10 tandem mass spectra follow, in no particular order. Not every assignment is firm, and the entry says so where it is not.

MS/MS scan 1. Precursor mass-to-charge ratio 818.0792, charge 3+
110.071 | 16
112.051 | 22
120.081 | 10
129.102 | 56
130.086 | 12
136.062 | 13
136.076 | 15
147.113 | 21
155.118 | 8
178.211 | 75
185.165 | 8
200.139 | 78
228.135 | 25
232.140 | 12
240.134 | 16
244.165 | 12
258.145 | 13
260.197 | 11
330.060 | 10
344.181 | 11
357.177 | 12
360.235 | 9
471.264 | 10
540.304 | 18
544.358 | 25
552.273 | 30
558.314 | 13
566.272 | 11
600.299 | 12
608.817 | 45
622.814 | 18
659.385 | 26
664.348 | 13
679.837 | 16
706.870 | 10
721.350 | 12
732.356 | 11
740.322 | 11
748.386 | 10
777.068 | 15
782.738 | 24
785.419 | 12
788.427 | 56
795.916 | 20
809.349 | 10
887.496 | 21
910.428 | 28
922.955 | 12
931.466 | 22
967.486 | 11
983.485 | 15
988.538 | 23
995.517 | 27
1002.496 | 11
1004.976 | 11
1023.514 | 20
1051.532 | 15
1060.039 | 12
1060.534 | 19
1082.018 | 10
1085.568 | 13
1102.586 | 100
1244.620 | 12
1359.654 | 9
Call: not identified

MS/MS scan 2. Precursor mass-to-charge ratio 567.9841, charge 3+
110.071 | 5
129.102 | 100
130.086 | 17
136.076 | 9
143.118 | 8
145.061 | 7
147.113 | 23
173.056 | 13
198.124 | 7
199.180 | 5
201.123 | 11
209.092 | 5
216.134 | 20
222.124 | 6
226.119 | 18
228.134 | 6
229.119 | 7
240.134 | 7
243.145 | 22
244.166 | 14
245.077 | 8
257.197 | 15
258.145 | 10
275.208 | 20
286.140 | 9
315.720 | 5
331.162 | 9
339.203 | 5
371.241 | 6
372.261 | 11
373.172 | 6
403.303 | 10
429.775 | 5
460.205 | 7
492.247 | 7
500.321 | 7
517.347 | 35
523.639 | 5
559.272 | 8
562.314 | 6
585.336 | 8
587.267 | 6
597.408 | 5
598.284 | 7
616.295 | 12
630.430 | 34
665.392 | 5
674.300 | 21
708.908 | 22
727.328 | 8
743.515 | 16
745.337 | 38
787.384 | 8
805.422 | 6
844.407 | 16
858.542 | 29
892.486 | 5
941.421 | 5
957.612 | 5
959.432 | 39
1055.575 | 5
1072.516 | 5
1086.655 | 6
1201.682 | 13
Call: none found

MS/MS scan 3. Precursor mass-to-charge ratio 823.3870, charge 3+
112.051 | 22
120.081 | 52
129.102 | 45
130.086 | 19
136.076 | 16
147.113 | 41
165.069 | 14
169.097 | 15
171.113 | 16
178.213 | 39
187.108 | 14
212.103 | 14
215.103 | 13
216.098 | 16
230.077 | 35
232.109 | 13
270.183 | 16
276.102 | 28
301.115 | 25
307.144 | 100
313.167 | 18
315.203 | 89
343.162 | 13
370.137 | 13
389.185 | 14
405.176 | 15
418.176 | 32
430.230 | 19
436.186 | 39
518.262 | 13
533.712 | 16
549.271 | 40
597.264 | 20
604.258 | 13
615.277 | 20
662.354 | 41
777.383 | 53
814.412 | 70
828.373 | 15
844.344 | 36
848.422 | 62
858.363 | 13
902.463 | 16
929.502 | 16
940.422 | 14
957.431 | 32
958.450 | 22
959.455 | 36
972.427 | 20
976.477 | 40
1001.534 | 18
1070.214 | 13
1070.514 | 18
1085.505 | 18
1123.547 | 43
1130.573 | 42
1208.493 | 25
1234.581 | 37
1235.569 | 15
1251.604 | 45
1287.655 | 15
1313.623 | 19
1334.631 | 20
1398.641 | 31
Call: VDGGASQNN(+0.98)LLM(+15.99)QFQADLLEC(+57.02)K, 65%; or VDGGASQN(+0.98)NLLM(+15.99)QFQADLLEC(+57.02)K, 30%
These differ only in where the modification sits.
Fragment annotation for the first candidate:
  307.144 y2
  848.422 y7
  777.383 y6
  120.081 imm(F)
  129.102 y1-H2O
  1251.604 y10
  1123.547 y9
  147.113 y1
  662.354 y5
  976.477 y8
  549.271 y4
  436.186 y3
  1234.581 y10-NH3
  959.455 y8-NH3
  844.344 b9
  230.077 internal-NN(+0.98)
  957.431 b10
  418.176 y3-H2O
  1398.641 y11
  276.102 internal-M(+15.99)Q
  301.115 internal-DGGA
  958.450 b10 iso1
  615.277 b7
  597.264 b7-H2O
  1334.631 y11-CH4SO
  130.086 y1-NH3
  1070.514 b11
  216.098 internal-SQ
  1235.569 y10-NH3 iso1
  389.185 internal-LM(+15.99)Q
  187.108 a2
  215.103 b2
  343.162 internal-NN(+0.98)L

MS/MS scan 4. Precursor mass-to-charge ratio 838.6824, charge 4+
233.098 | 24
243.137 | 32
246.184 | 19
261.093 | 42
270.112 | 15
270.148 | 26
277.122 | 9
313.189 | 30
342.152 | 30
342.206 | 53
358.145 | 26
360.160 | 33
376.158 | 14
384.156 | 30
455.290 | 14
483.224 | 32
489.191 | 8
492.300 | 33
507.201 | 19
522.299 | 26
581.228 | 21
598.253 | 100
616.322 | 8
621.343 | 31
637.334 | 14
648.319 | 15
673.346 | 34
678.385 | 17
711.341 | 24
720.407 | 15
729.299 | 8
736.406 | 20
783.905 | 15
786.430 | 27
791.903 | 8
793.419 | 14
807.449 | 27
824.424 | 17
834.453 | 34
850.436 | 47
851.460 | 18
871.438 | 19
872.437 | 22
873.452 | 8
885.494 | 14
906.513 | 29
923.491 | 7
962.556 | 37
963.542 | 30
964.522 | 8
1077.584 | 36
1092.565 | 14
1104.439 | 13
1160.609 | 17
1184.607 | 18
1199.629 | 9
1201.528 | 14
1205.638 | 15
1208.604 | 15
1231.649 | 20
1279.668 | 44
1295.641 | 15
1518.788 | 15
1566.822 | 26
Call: unassigned

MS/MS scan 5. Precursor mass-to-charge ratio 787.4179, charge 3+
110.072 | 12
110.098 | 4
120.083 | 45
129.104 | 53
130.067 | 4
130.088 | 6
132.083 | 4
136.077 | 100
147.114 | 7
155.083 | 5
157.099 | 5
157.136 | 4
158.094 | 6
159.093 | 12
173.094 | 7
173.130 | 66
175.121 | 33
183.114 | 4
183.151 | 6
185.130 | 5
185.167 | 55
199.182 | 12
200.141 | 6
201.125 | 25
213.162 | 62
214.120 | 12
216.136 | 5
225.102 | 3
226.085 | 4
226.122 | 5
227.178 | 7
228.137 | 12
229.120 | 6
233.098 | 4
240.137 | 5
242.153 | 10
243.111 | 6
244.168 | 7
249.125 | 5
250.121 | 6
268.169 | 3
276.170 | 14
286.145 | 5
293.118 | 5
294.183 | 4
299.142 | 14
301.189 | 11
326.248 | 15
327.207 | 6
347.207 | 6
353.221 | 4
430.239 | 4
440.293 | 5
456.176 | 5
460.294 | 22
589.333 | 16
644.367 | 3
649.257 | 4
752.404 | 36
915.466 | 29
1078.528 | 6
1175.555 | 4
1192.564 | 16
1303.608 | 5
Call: no peptide assigned

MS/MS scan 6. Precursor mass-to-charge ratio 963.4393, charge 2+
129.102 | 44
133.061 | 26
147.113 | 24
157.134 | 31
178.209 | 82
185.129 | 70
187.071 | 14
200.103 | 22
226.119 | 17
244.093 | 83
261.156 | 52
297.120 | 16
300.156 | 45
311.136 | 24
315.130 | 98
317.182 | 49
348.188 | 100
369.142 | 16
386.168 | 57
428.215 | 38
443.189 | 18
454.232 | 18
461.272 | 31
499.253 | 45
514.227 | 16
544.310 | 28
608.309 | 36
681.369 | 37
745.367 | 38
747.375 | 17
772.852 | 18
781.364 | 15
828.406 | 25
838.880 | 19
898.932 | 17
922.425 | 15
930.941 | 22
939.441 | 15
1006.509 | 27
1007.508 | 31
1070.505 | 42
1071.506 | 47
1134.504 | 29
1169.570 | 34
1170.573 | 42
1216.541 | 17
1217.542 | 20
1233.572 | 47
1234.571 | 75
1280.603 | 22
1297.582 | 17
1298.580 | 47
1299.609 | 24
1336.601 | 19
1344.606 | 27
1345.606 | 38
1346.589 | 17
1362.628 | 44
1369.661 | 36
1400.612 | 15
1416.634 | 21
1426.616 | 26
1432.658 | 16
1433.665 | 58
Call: no peptide assigned

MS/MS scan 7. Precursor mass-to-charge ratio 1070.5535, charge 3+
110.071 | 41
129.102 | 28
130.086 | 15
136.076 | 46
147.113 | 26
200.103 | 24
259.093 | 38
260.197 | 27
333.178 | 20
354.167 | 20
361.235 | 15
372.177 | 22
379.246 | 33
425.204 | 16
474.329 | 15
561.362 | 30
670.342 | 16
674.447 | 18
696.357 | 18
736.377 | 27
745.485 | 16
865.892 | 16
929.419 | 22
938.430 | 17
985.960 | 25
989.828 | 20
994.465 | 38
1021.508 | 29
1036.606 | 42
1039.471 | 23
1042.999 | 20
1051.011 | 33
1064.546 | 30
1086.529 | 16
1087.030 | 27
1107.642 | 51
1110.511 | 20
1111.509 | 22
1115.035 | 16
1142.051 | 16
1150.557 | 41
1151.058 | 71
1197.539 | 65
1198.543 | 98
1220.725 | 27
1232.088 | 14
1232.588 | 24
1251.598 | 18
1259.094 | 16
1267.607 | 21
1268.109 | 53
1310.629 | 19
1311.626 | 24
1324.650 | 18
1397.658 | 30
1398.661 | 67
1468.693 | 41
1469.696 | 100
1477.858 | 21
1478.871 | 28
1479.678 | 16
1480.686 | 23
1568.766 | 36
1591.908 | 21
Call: none found

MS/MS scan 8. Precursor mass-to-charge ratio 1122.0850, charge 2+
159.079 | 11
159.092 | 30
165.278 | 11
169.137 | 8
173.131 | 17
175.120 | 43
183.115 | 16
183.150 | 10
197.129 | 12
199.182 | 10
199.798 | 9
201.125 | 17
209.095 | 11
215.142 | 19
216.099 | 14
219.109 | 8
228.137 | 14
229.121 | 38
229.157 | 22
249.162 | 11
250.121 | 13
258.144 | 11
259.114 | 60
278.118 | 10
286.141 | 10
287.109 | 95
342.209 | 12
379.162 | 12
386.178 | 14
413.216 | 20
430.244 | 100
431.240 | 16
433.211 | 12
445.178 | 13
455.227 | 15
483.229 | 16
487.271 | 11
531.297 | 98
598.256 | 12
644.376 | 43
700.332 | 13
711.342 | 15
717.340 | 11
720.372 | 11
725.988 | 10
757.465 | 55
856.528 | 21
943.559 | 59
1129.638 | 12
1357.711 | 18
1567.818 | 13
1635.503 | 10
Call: unassigned

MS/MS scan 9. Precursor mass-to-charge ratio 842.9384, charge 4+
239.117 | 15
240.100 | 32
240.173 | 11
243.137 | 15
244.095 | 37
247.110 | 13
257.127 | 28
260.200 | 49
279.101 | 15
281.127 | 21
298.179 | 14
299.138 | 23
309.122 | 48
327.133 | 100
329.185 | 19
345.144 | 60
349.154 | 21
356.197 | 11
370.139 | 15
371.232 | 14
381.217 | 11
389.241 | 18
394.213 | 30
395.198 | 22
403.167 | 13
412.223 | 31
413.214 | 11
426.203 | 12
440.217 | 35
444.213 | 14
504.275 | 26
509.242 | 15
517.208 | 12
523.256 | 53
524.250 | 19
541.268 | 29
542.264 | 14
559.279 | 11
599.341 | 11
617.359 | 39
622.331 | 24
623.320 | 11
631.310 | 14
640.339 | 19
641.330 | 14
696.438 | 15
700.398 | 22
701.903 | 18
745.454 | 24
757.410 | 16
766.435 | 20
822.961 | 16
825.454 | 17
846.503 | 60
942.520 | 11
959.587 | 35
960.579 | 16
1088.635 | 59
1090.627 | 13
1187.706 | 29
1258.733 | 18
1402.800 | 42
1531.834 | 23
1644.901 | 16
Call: no peptide assigned

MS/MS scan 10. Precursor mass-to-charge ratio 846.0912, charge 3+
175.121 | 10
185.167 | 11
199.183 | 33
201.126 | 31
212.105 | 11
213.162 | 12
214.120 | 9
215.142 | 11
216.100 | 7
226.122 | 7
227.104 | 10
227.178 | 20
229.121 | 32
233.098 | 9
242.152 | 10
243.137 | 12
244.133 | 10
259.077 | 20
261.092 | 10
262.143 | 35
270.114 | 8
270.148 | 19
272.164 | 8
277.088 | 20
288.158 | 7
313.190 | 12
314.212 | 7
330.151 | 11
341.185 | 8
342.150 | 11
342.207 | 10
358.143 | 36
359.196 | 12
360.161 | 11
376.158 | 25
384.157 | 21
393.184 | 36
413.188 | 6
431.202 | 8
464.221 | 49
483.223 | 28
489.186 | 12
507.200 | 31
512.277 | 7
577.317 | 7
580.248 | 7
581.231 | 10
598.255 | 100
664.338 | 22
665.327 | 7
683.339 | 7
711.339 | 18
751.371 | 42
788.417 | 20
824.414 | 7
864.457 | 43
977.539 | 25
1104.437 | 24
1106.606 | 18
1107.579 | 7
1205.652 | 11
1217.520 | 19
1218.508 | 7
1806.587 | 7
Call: EM(+15.99)VMPGDNVDIIVELISSIAMDK as its M+1 isotope, 95%
Formula: C108H183N25O38S3 | Explained intensity: 78%
Fragment annotation:
  598.255 internal-PGDNVD
  464.221 y4
  864.457 y8
  751.371 y7
  358.143 b3-H2O
  393.184 y3
  262.143 y2
  199.183 internal-II-CO
  229.121 internal-DI
  201.126 internal-IS
  507.200 b4
  483.223 internal-PGDNV
  376.158 b3
  977.539 y9
  1104.437 b10
  664.338 y6
  384.157 internal-PGDN
  227.178 internal-II
  259.077 b2-H2O
  277.088 b2
  270.148 internal-ISS-H2O
  1217.520 b11
  359.196 internal-SSIA
  489.186 b4-H2O
  243.137 internal-EL
  213.162 internal-IV
  1205.652 y11
  185.167 internal-IV-CO
  215.142 internal-EL-CO
  342.207 internal-DII
  244.133 y2-H2O
  214.120 internal-NV
  431.202 internal-IAMD
  270.114 internal-PGD
  272.164 internal-SIA
  288.158 internal-ISS
  1218.508 b11 iso1
  824.414 prec-CH4SO^3+
  314.212 internal-LIS

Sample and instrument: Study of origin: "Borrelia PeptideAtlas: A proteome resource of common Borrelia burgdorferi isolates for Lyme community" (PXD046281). The biological material was derived from Borreliella burgdorferi.